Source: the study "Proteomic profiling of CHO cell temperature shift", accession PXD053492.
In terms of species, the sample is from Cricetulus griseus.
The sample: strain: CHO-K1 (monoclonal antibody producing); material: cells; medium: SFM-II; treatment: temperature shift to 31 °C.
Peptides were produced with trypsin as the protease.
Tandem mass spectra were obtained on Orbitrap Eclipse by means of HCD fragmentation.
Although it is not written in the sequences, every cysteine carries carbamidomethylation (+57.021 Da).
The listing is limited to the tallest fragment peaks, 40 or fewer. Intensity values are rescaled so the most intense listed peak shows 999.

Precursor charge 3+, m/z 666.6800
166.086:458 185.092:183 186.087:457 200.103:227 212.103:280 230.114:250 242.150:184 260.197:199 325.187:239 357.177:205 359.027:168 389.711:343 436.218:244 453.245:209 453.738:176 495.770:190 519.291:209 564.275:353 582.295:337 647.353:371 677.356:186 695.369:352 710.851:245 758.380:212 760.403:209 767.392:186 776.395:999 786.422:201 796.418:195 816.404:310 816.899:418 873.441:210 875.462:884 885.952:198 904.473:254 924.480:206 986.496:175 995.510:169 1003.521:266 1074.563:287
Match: EPVQQLTQAQVEQMQLK
Estimated confidence: confident
Theoretical neutral mass: 1997.0252 Da
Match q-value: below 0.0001
Observed mass: 1997.018 Da
Fragment ions:
166.086 458 none
185.092 183 none
186.087 457 none
200.103 227 internal-QA
212.103 280 internal-TQ-H2O
230.114 250 internal-TQ
242.150 184 internal-QL
260.197 199 y2
325.187 239 internal-PVQ
357.177 205 internal-QVE
359.027 168 none
389.711 343 none
436.218 244 b4-H2O
453.245 209 internal-PVQQ
453.738 176 none
495.770 190 none
519.291 209 y4
564.275 353 b5-H2O
582.295 337 b5
647.353 371 y5
677.356 186 b6-H2O
695.369 352 b6
710.851 245 none
758.380 212 y6-H2O
760.403 209 none
767.392 186 none
776.395 999 y6
786.422 201 none
796.418 195 b7
816.404 310 none
816.899 418 none
873.441 210 none
875.462 884 y7
885.952 198 none
904.473 254 none
924.480 206 b8
986.496 175 y8-NH3
995.510 169 b9
1003.521 266 y8
1074.563 287 y9